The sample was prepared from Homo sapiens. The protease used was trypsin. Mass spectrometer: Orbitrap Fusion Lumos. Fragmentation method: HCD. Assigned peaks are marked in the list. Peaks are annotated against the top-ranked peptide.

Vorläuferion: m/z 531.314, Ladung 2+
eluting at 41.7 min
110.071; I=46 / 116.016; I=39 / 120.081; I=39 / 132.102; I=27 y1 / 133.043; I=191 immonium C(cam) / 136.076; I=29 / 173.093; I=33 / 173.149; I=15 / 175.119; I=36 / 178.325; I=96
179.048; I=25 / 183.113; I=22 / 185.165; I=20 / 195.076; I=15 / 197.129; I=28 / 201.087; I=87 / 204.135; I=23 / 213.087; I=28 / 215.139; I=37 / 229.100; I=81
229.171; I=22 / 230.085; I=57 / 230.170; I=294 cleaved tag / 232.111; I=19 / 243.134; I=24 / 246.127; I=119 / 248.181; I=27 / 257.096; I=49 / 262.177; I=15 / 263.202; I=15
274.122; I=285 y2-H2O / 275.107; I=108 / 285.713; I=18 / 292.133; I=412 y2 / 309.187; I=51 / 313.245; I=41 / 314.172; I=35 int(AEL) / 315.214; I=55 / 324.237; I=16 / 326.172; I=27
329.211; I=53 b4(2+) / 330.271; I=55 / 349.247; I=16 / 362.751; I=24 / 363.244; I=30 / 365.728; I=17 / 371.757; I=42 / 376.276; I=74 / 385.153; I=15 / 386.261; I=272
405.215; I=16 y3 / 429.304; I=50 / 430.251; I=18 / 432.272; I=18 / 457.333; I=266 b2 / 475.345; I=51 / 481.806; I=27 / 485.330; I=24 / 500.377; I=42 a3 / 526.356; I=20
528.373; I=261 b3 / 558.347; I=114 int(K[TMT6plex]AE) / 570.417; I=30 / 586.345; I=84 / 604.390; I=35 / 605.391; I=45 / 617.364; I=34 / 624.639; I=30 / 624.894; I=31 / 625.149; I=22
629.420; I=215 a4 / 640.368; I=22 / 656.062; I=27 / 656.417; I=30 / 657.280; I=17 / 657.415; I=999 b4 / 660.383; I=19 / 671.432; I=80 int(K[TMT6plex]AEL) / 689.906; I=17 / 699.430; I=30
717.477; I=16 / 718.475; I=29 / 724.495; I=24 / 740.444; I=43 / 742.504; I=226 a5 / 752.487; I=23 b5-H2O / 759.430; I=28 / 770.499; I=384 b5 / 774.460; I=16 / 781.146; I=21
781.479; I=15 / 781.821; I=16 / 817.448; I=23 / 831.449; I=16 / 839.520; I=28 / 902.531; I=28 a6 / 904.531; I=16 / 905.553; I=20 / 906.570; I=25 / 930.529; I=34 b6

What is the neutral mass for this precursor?
By the relation M = (m/z − 1.00728) × 2, M is 1060.613 Da.

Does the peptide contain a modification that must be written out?
Yes. To report: a TMT 6/10/11-plex tag on K2 and carbamidomethylation on C6.

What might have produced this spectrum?
VK[TMT6plex]AELC[Carbamidomethyl]L
How sure: 0.90

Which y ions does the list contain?
y1, y2 and y3.